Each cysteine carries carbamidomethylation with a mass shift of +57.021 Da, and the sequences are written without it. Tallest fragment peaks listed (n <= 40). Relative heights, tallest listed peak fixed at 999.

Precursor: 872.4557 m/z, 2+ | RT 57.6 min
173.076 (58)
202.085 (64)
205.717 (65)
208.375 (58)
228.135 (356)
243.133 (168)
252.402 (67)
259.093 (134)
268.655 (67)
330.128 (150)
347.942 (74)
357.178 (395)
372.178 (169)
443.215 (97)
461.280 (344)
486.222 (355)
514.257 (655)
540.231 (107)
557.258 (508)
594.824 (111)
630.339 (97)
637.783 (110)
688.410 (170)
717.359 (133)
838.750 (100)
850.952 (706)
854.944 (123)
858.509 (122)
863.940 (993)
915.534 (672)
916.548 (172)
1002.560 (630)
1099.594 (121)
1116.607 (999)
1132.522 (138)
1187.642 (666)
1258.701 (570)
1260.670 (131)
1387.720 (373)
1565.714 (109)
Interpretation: [Carbamyl]-ALEEAANSGGLNLSARK
Reliability: 99%
Chemical formula: C71H122N24O27; Calculated mass: 1742.8911 Da; Share of listed intensity explained: 72%; Precursor neutral mass: 1742.897 Da; Order not shown by the fragments: A1-L2, G10-L11, N12-L13, S14-K17
Peaks accounted for:
y(11)	1116.61
p-NH3^2	863.94
y(9)	915.53
y(12)	1187.64
y(10)	1002.56
y(13)	1258.70
b(5)	557.26
b(3)	357.18
y(14)	1387.72
b(2)	228.14
b(4)	486.22
y(4)	461.28
y(6)	688.41
int(LEE)	372.18
int(LE)	243.13
int(EEA)	330.13
int(EE)	259.09
y(8)	858.51
y(11)-NH3	1099.59
int(LEEA)	443.22

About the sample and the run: This sample is of Homo sapiens origin. Sample conditions: strain: U2OS; extract: His10-SUMO-2 conjugate purification (denaturing). The proteins were cleaved with trypsin. Fragmentation type: HCD.